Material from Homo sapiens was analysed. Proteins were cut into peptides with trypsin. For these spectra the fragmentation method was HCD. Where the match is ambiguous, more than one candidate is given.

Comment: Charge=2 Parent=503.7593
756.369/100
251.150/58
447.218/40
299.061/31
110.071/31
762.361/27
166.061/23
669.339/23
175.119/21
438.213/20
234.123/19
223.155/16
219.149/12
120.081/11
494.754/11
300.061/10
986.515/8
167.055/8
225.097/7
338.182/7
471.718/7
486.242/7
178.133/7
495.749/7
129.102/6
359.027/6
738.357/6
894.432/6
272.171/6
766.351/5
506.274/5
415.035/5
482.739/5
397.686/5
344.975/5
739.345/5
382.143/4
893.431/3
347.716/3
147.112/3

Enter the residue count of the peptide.
Residues: 8.

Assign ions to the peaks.
Imm-H at 110.071, y1 at 175.119, a2 at 223.155, HS internal at 225.097, b2 at 251.150, b3 at 338.182, SYM internal at 382.143, y7-H2O^2 at 438.213, y7^2 at 447.218, prec-H2O^2 at 494.754, y4 at 506.274, y5 at 669.339, y6-H2O at 738.357, y6-NH3 at 739.345, y6 at 756.369, y7 at 893.431

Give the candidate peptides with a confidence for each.
LHSYMLSR (confident)